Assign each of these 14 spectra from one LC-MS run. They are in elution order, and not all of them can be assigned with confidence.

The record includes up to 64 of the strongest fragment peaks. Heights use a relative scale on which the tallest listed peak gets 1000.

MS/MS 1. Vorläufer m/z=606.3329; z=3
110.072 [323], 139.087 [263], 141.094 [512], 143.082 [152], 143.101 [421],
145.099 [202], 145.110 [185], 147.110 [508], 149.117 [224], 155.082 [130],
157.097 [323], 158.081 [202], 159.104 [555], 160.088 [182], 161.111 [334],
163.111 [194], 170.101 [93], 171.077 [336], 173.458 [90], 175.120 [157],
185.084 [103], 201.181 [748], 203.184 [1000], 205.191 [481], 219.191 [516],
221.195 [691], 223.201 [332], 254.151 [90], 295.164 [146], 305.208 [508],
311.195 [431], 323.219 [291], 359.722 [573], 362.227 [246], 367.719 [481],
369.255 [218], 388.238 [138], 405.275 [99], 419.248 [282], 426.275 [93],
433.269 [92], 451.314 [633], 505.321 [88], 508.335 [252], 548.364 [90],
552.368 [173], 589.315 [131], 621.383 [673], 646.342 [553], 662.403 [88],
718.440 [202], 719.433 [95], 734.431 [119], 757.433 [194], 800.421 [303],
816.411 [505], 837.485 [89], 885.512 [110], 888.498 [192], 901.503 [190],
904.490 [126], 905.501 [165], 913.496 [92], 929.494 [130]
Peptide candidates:
1. (+304.21)-GGP(+15.99)GGP(+15.99)GLP(+15.99)GPP(+15.99)GK(+304.21) (favoured, 70%)
Peak identities: y1 = 451.314, y2 = 508.335, y3 = 621.383, y3++ = 311.195, y4 = 718.440, y4++ = 359.722, y5++ = 388.238, y6 = 888.498, b1 = 362.227, b2 = 419.248, b4 = 589.315, b5 = 646.342, b7 = 816.411, b8 = 929.494, a8 = 901.503

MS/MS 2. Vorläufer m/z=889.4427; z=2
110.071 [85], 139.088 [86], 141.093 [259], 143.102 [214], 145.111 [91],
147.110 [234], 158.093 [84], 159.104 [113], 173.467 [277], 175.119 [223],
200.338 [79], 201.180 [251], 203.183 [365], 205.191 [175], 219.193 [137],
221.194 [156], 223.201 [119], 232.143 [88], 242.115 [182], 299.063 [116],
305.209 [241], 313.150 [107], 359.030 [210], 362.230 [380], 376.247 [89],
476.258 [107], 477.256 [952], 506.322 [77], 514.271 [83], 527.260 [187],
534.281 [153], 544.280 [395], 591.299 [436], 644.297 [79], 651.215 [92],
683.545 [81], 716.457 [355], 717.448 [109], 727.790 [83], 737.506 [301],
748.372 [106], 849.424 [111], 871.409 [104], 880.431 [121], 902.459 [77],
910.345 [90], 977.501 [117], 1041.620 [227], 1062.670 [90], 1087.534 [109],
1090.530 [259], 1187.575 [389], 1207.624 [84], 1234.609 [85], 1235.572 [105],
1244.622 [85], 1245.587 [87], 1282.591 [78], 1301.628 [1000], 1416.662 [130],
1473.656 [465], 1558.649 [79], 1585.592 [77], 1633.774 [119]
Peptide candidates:
1. (+304.21)-GDGGPP(+15.99)GATGFP(+15.99)GAAGR (favoured, 70%)
Peak identities: y1 = 175.119, y2 = 232.143, y6 = 544.280, y8 = 748.372, y9 = 849.424, y12 = 1090.530, y13 = 1187.575, y14 = 1244.622, y15 = 1301.628, y16 = 1416.662, b1 = 362.230, b2 = 477.256, b3 = 534.281, b4 = 591.299, b10 = 1087.534, b11 = 1234.609, y1-NH3 = 158.093, y6-NH3 = 527.260, y10-H2O = 902.459, p-H2O++ = 880.431, int P(+15.99)GA = 242.115, int P(+15.99)GAA = 313.150

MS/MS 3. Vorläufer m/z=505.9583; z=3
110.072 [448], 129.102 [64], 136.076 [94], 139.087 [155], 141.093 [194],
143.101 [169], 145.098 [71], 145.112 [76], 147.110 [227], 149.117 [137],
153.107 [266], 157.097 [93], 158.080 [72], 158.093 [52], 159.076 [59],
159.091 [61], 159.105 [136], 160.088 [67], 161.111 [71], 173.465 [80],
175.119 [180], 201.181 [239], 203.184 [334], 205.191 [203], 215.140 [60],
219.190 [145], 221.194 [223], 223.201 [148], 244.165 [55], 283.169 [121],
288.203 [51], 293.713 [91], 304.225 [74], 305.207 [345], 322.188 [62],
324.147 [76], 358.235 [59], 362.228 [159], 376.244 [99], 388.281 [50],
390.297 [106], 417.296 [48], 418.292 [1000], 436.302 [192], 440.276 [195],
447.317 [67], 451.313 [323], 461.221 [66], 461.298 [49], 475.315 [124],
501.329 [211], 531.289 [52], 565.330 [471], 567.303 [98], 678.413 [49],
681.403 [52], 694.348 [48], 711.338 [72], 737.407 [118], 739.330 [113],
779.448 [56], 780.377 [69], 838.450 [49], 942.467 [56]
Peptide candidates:
1. (+304.21)-IM(+15.99)ITGDNK(+304.21) (secure, 99%)
Peak identities: y1 = 451.313, y4 = 737.407, y5 = 838.450, b1 = 418.292, b2 = 565.330, b3 = 678.413, b4 = 779.448, b2-CH4SO = 501.329, a1 = 390.297

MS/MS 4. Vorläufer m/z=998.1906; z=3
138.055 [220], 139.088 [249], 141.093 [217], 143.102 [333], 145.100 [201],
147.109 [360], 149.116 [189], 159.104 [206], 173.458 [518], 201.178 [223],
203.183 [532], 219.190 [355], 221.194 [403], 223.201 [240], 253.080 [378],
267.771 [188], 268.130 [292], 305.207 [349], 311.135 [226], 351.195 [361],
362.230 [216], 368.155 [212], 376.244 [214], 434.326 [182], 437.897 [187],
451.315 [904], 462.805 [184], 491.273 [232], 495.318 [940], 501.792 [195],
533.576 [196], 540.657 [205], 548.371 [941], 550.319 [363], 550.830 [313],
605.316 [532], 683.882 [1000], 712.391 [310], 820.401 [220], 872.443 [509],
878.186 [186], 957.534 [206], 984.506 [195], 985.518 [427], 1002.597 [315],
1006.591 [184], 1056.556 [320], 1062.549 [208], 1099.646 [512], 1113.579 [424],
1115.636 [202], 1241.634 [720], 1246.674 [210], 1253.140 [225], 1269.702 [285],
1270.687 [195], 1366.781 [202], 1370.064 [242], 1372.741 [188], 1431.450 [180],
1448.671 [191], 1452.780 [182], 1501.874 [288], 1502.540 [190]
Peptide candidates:
1. (+304.21)-GEGGPP(+15.99)GIAGQP(+15.99)GGTGPP(+15.99)GPP(+15.99)GPQGVK(+304.21) (favoured, 65%)
Peak identities: y1 = 451.315, y7++ = 501.792, y8++ = 550.319, y10 = 1269.702, y11++ = 683.882, y12++ = 712.391, b1 = 362.230, b2 = 491.273, b4 = 605.316, b7 = 872.443, b8 = 985.518, b9 = 1056.556, b10 = 1113.579, b11 = 1241.634, int GPP(+15.99) = 268.130

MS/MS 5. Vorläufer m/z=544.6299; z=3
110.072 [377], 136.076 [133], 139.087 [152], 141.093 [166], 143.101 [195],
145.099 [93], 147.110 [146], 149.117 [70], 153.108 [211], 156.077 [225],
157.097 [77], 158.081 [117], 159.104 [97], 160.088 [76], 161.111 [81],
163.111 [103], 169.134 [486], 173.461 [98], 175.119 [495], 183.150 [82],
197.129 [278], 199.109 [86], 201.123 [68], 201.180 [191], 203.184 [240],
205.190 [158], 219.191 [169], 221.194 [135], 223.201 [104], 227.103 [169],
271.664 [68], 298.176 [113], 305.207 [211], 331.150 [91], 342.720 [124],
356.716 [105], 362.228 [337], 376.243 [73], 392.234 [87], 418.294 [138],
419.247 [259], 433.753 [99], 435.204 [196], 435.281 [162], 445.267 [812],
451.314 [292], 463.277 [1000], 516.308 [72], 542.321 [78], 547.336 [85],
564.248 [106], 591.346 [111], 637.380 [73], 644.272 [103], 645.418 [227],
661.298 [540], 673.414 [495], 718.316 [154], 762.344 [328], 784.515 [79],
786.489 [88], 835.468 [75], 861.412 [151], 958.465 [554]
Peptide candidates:
1. (+304.21)-GTPLPVTPEMER selected as M+1 (secure, 99%)
Peak identities: y1 = 175.119, y3 = 435.204, y4 = 564.248, y5 = 661.298, y5++ = 331.150, y6 = 762.344, y7 = 861.412, y8 = 958.465, b1 = 362.228, b2 = 463.277, b4 = 673.414, y5-NH3 = 644.272, b2-H2O = 445.267, b3-H2O = 542.321, a2 = 435.281, int PV-CO = 169.134, int PV = 197.129, int TP = 199.109, int VT = 201.123, int PE = 227.103, int PVT = 298.176

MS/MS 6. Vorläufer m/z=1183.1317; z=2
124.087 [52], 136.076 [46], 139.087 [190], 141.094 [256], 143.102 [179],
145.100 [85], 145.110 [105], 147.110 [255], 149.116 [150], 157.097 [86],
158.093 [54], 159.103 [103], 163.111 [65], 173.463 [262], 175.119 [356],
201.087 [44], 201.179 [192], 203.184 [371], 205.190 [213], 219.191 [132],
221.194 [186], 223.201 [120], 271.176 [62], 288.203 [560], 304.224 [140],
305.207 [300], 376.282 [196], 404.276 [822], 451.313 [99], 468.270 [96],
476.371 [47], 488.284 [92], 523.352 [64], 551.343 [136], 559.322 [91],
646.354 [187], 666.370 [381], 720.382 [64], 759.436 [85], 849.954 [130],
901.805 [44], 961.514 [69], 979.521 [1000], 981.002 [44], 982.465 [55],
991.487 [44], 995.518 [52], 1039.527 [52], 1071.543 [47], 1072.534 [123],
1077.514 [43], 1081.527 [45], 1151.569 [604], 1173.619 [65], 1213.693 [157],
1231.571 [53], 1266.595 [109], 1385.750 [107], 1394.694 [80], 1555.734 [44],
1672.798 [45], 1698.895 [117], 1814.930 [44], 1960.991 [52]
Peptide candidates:
1. (+304.21)-VFDK(+304.21)DGN(+0.98)GYISAAELR selected as M+1 (probable, 90%)
Peak identities: y1 = 175.119, y2 = 288.203, y4 = 488.284, y5 = 559.322, y6 = 646.354, y7 = 759.436, y9 = 979.521, y11 = 1151.569, y12 = 1266.595, y13 = 1698.895, y13++ = 849.954, y15 = 1960.991, y15++ = 981.002, b1 = 404.276, b2 = 551.343, b3 = 666.370, b5 = 1213.693, b7 = 1385.750, y1-NH3 = 158.093, y2-NH3 = 271.176, y9-H2O = 961.514, y10-NH3 = 1077.514, a1 = 376.282, a2 = 523.352, p-H2O++ = 1173.619, int AE = 201.087, int DK(+304.21)DG = 720.382, imm(Y) = 136.076

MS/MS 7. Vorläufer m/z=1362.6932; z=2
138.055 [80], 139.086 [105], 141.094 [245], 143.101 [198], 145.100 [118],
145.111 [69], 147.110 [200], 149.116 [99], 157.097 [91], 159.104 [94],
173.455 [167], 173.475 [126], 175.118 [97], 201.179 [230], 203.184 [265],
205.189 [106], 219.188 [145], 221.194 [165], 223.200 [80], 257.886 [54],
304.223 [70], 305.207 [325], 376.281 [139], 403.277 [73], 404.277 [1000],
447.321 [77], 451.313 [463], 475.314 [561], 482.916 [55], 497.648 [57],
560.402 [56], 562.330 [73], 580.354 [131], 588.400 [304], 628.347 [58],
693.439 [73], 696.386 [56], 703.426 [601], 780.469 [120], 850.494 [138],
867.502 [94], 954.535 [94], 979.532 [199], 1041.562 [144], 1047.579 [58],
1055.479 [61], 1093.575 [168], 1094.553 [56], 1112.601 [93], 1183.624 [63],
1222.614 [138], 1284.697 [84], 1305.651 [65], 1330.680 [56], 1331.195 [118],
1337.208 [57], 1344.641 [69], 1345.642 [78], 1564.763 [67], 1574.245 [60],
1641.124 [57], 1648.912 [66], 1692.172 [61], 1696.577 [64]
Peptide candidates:
1. (+304.21)-VALDFENEM(+15.99)ATAASSSSLEK(+304.21) (secure, 99%)
Peak identities: y1 = 451.313, y2 = 580.354, y3 = 693.439, y4 = 780.469, y5 = 867.502, y6 = 954.535, y7 = 1041.562, y8 = 1112.601, y9 = 1183.624, y10 = 1284.697, b1 = 404.277, b2 = 475.314, b3 = 588.400, b4 = 703.426, b5 = 850.494, b6 = 979.532, b7 = 1093.575, b8 = 1222.614, b9-CH4SO = 1305.651, a1 = 376.281, a2 = 447.321, a3 = 560.402, p-CH4SO++ = 1330.680, whole tag = 305.207

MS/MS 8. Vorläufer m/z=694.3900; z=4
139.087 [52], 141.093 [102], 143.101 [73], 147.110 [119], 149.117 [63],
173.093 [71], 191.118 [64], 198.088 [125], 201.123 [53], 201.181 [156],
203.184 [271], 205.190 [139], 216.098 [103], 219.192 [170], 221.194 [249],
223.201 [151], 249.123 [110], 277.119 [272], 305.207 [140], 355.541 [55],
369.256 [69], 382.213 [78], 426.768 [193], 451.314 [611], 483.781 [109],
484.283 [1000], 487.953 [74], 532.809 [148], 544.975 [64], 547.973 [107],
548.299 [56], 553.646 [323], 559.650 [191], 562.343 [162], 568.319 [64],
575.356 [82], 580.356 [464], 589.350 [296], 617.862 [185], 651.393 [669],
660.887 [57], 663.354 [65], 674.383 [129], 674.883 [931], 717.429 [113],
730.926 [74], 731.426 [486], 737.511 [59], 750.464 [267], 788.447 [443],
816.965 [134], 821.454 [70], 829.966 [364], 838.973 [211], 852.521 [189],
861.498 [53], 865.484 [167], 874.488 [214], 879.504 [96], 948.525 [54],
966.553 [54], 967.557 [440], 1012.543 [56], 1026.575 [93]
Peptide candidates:
1. (+304.21)-K(+304.21)DDPIGNLNTAFEVAEK(+304.21) selected as M+1 (secure, 99%)
Peak identities: y1 = 451.314, y2 = 580.356, y3 = 651.393, y4 = 750.464, y5 = 879.504, y6 = 1026.575, b1 = 737.511, b1++ = 369.256, b2++ = 426.768, b3 = 967.557, b3++ = 484.283, b4++ = 532.809, b5++ = 589.350, b6++ = 617.862, b7++ = 674.883, b8++ = 731.426, b9++ = 788.447, b10++ = 838.973, b11++ = 874.488, b13++ = 1012.543, y2-H2O = 562.343, y5-H2O = 861.498, b10-H2O++ = 829.966, b11-H2O++ = 865.484, int TA = 173.093, int NT-H2O = 198.088, int NT = 216.098, int FE-CO = 249.123, int FE = 277.119

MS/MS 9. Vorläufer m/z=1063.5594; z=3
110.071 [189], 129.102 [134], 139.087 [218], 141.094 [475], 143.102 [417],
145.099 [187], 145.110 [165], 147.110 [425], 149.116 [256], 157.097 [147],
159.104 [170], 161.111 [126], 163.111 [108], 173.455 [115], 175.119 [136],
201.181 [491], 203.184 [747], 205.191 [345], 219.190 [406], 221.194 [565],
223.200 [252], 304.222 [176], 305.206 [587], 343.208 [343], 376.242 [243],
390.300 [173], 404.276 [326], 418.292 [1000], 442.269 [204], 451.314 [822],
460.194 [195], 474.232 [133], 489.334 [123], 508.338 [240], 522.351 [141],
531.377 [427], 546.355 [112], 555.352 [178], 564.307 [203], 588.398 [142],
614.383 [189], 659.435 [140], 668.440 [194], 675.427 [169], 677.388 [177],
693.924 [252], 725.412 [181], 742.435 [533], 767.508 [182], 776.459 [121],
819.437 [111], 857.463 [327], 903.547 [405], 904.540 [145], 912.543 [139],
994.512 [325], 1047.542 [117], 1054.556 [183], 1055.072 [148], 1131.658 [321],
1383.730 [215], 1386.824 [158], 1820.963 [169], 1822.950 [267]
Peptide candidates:
1. (+304.21)-HILVINNSQFDDEGVYTAEVEGK(+304.21) selected as M+3 (uncertain, 40%)
Peak identities: y1 = 451.314, y2 = 508.338, b1 = 442.269, b2 = 555.352, b3 = 668.440, b4 = 767.508, imm(H) = 110.071

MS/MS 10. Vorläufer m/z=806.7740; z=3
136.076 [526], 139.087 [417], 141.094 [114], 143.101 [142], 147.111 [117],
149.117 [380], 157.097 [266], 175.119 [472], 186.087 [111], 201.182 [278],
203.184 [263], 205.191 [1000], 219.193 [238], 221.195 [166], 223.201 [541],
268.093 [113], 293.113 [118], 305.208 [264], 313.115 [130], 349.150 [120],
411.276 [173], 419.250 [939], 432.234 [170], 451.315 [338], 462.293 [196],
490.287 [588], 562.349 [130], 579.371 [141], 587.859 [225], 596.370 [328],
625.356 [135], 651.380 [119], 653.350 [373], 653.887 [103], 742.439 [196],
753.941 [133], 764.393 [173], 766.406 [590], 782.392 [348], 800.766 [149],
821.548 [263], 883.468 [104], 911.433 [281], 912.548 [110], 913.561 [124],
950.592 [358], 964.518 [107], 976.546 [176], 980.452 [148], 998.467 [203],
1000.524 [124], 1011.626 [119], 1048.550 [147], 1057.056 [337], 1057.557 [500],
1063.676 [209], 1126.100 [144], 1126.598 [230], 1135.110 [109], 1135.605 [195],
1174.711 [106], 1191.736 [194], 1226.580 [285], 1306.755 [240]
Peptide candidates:
1. (+304.21)-NAYEESLDQLETLK(+304.21)R selected as M+1 (secure, 99%)
Peak identities: y1 = 175.119, y4 = 821.548, y4++ = 411.276, y5 = 950.592, y6 = 1063.676, y7 = 1191.736, y7++ = 596.370, y8 = 1306.755, y8++ = 653.887, y10++ = 753.941, y13++ = 964.518, b1 = 419.250, b2 = 490.287, b3 = 653.350, b4 = 782.392, b5 = 911.433, b6 = 998.467, b8 = 1226.580, y7-NH3 = 1174.711, y7-NH3++ = 587.859, b4-H2O = 764.393, b6-H2O = 980.452, a2 = 462.293, a3 = 625.356, p-NH3+++ = 800.766, int YE = 293.113, imm(Y) = 136.076

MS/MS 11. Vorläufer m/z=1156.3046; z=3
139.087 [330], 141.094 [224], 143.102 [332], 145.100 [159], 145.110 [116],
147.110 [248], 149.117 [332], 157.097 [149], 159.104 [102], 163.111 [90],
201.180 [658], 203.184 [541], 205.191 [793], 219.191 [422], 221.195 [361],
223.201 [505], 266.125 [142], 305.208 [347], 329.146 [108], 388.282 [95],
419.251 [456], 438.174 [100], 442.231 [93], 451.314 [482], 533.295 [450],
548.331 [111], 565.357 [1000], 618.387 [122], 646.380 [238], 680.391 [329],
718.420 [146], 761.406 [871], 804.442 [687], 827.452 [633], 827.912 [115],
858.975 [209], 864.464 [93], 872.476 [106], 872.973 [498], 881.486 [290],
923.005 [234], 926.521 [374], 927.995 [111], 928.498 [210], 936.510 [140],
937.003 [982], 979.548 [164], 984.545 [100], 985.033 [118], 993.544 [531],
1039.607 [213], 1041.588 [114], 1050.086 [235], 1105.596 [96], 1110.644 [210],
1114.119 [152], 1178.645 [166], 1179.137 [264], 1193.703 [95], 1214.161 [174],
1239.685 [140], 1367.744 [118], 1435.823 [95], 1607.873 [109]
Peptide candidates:
1. (+304.21)-NNIDK(+304.21)LEGDHQLIQEALVFDNK(+304.21) selected as M+1 (secure, 99%)
Peak identities: y1 = 451.314, y2 = 565.357, y3 = 680.391, y4 = 827.452, y5 = 926.521, y6 = 1039.607, y7 = 1110.644, y8 = 1239.685, y9 = 1367.744, b1 = 419.251, b2 = 533.295, b3 = 646.380, b4 = 761.406, b5 = 1193.703, b7 = 1435.823, b7++ = 718.420, b9 = 1607.873, b9++ = 804.442, b10++ = 872.973, b11++ = 937.003, b12++ = 993.544, b13++ = 1050.086, b14++ = 1114.119, b15++ = 1178.645, b16++ = 1214.161, y2-NH3 = 548.331, b10-NH3++ = 864.464, b11-H2O++ = 927.995, b11-NH3++ = 928.498, b12-H2O++ = 984.545, b12-NH3++ = 985.033, b14-NH3++ = 1105.596, a3 = 618.387, int HQ = 266.125, int QEA = 329.146, int GDHQ = 438.174, int IQEA = 442.231, b15++ M+1 = 1179.137

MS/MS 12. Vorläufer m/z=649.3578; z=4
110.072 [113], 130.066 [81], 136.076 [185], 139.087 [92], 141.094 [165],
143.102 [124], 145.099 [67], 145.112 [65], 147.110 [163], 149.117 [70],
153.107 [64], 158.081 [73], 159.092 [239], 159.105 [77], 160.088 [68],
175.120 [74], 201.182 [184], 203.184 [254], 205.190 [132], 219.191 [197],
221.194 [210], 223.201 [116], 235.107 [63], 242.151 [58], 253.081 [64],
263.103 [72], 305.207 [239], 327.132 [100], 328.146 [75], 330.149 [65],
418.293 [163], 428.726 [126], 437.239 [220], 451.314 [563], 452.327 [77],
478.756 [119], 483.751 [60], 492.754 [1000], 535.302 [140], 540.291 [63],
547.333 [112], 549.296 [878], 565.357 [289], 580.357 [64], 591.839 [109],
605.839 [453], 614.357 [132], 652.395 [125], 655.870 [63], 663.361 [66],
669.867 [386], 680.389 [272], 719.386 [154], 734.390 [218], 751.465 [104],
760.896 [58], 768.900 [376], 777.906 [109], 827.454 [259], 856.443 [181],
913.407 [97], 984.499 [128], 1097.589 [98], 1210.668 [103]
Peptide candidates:
1. (+304.21)-LEGDHQLLQESLVFDNK(+304.21) selected as M+1 (secure, 99%)
Peak identities: y1 = 451.314, y2 = 565.357, y3 = 680.389, y4 = 827.454, b1 = 418.293, b2 = 547.333, b4 = 719.386, b5 = 856.443, b5++ = 428.726, b6 = 984.499, b6++ = 492.754, b7 = 1097.589, b7++ = 549.296, b8 = 1210.668, b8++ = 605.839, b9++ = 669.867, b10++ = 734.390, b11++ = 777.906, y3-NH3 = 663.361, b6-H2O++ = 483.751, b7-H2O++ = 540.291, b11-H2O++ = 768.900, int FD-CO = 235.107, int QL = 242.151, int FD = 263.103, imm(H) = 110.072

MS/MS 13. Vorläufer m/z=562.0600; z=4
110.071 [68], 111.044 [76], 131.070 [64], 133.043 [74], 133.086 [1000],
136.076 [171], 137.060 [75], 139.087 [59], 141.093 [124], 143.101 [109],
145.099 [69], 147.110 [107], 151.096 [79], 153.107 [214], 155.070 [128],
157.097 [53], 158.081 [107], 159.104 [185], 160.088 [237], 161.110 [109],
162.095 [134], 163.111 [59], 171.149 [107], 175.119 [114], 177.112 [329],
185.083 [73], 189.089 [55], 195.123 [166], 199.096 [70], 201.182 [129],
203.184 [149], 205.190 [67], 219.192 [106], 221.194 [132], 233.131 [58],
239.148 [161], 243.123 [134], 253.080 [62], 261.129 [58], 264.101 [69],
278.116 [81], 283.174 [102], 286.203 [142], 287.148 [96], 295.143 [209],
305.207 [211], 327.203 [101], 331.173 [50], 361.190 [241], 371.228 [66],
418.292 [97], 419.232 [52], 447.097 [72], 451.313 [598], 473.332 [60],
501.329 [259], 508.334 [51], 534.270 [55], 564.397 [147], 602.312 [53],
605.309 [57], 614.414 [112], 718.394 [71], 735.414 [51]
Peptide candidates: no peptide assigned

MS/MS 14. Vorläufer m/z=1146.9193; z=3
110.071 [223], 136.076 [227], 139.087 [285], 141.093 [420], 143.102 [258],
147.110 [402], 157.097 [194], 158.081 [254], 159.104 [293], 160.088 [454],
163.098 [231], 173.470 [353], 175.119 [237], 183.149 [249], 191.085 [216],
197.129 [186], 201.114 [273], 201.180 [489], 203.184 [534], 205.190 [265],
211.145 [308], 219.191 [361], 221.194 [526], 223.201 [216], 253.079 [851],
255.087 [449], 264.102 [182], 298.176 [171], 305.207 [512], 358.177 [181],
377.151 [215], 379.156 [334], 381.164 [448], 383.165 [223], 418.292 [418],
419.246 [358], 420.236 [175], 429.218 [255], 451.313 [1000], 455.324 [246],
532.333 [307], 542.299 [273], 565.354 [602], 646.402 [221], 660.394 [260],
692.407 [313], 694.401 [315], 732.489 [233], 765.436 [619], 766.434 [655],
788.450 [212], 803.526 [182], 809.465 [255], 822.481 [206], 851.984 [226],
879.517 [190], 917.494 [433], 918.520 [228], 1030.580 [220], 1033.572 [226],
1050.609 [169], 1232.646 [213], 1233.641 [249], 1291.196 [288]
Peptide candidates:
1. (+304.21)-IVEYLQSYDEITAM(+15.99)TGDGVN(+0.98)DAPALK(+304.21) (uncertain, 50%)
2. (+304.21)-IVEYLQSYDEITAM(+15.99)TGDGVNDAPALK(+304.21) selected as M+1 (outside chance, 35%)
Deamidation and a 13C precursor both add about 1 Da.
Peak identities, taking the likeliest candidate: y1 = 451.313, y4 = 732.489, y5 = 803.526, y7 = 1033.572, b1 = 418.292, b3 = 646.402, b4 = 809.465, b6 = 1050.609, imm(Y) = 136.076, whole tag = 305.207

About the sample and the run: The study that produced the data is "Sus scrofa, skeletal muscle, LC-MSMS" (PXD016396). Source organism: Sus scrofa domesticus. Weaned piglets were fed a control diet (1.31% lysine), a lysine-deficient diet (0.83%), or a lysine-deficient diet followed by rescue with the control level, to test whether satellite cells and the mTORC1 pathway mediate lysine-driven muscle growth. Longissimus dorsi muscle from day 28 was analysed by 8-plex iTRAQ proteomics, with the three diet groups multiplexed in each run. Protease: trypsin. MS2 spectra: HCD, acquired on Orbitrap Fusion.